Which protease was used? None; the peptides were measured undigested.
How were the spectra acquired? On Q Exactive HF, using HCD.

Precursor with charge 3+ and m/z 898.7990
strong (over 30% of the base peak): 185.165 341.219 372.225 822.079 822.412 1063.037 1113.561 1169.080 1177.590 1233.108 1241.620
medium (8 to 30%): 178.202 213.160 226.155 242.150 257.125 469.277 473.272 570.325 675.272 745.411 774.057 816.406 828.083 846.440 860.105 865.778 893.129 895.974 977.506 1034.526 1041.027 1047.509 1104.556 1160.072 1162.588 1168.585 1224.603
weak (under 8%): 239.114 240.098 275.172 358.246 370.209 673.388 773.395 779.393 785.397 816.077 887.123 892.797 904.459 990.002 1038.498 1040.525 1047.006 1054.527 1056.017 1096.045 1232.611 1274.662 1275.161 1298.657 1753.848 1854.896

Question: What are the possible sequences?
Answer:
* VLQQTGNYVSDAFNRAKETVTPKQ (secure, 99%)

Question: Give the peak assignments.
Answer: a2 at 185.17, b2 at 213.16, int PK at 226.16, int LQ at 242.15, int QQ at 257.13, y2 at 275.17, b3 at 341.22, int LQQ at 370.21, y3 at 372.23, b4 at 469.28, y4 at 473.27, b5 at 570.33, y6 at 673.39, y13++ at 745.41, y7-NH3 at 785.40, y22+++ at 828.08, y15++ at 846.44, y23+++ at 865.78, parent-H2O+++ at 892.80, parent-NH3+++ at 893.13, y16++ at 895.97, b8 at 904.46, y17++ at 977.51, y18++ at 1034.53, y19-NH3++ at 1054.53, y19++ at 1063.04, y20-H2O++ at 1104.56, y20++ at 1113.56, y21-H2O++ at 1168.59, y21-NH3++ at 1169.08, y21++ at 1177.59, y22-H2O++ at 1232.61, y22-NH3++ at 1233.11, y22++ at 1241.62, b23++ at 1274.66, b23++ 13C at 1275.16